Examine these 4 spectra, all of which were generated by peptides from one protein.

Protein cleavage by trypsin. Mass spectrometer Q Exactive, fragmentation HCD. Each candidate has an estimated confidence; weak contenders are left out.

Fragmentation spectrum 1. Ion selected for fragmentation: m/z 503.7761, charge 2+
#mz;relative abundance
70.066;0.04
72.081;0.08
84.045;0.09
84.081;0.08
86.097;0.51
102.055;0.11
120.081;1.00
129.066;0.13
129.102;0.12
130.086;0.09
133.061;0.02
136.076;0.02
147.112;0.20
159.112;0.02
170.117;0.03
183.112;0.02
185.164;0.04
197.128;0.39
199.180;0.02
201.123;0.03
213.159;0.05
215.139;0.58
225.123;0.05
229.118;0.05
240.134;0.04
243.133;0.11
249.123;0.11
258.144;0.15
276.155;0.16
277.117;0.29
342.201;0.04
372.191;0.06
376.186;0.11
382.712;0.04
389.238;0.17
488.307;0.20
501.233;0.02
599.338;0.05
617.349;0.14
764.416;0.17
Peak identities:
147.112  y1 +K
276.155  y2 +E
389.238  y3 +L
488.307  y4 +V
617.349  y5 +E
764.416  y6 +F
382.712  y6++
243.133  b2 +EI
129.102  y1-H2O
130.086  y1-NH3
258.144  y2-H2O
599.338  y5-H2O
225.123  b2-H2O
372.191  b3-H2O
501.233  b4-H2O
102.055  a1
215.139  a2
185.164  int VL-CO
201.123  int EV-CO
213.159  int VL
229.118  int EV
249.123  int FE-CO
277.117  int FE
342.201  int EVL
376.186  int FEV
72.081  Imm-V
84.045  Imm-E-H2O
84.081  Imm-K-NH3
86.097  Imm-L/I
120.081  Imm-F
Best candidate: EIFEVLEK, probability 0.99

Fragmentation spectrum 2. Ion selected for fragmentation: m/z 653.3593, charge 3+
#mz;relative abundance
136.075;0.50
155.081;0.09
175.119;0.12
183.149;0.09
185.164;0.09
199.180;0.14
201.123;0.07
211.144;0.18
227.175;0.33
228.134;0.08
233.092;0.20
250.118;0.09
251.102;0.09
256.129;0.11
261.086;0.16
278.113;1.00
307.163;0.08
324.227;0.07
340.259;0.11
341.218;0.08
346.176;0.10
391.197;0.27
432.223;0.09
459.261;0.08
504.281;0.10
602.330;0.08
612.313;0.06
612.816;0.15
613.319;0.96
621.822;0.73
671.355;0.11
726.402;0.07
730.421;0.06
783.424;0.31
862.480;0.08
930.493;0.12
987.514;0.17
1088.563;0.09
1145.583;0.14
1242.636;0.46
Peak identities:
175.119  y1 +R
613.319  y5
307.163  y5++
726.402  y6 +L
783.424  y7 +G
930.493  y8 +F
987.514  y9 +G
1088.563  y10 +T
1145.583  y11 +G
1242.636  y12 +P
621.822  y12++
671.355  y13++ +V
278.113  b2 +YN
391.197  b3 +I
504.281  b4 +L
612.816  y12-H2O++
261.086  b2-NH3
250.118  a2
155.081  int PG
183.149  int LP-CO
199.180  int IL-CO
211.144  int LP
227.175  int IL
228.134  int NI
256.129  int PGT
340.259  int ILL
341.218  int NIL
136.075  Imm-Y
Best candidate: YNILLVPGTGFGLPGHFR, probability 0.99

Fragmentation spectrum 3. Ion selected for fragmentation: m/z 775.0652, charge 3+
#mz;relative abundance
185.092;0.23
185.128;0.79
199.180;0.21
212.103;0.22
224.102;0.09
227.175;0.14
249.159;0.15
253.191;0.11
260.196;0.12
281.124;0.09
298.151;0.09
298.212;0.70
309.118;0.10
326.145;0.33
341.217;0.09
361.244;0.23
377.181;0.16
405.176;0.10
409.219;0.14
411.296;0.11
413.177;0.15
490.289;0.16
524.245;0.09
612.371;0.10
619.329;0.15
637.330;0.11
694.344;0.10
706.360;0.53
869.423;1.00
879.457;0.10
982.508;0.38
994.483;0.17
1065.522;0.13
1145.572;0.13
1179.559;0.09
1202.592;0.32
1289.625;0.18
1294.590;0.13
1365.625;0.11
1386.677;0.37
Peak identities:
260.196  y2 +LK
361.244  y3 +T
490.289  y4 +E
619.329  y5 +E
706.360  y6 +S
869.423  y7 +Y
982.508  y8 +I
1145.572  y9 +Y
1202.592  y10 +G
1289.625  y11 +S
1386.677  y12 +P
185.128  b2 +AI
298.212  b3 +I
411.296  b4 +I
612.371  b6 +NS
185.092  int SP
199.180  int II-CO
212.103  int PN
227.175  int II
326.145  int PNN
341.217  int IIN
405.176  int PSGY
413.177  int NSPN
Best candidate: AIIINSPNNPSGYIYSEETLK, probability 0.99

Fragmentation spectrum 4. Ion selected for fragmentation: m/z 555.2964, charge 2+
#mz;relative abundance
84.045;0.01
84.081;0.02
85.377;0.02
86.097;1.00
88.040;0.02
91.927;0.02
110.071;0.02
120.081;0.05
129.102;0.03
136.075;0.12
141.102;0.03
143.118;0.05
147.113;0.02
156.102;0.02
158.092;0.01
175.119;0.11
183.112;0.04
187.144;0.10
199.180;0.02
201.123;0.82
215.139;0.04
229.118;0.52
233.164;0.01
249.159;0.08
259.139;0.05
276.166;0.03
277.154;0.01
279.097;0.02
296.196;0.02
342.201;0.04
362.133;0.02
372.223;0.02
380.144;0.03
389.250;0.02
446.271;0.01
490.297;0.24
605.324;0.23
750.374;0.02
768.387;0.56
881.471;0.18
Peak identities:
175.119  y1 +R
276.166  y2 +T
389.250  y3 +L
490.297  y4 +T
605.324  y5 +D
768.387  y6 +Y
881.471  y7 +I
229.118  b2 +DL
342.201  b3 +I
158.092  y1-NH3
259.139  y2-NH3
372.223  y3-NH3
750.374  y6-H2O
88.040  a1
201.123  a2
187.144  int TL-CO
215.139  int TL
249.159  int IY-CO
277.154  int IY
279.097  int YD
362.133  int YDT-H2O
380.144  int YDT
86.097  Imm-L/I
136.075  Imm-Y
Best candidate: DLIYDTLTR, probability 0.99

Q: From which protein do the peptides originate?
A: Aminotransferase (Cthe_0580, A3DCY7, Acetivibrio thermocellus).

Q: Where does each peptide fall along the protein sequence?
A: AIIINSPNNPSGYIYSEETLK (172-192), EIFEVLEK (193-200), DLIYDTLTR (311-319), YNILLVPGTGFGLPGHFR (352-369).

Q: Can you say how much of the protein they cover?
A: In residues: 56 of 397, or 14%.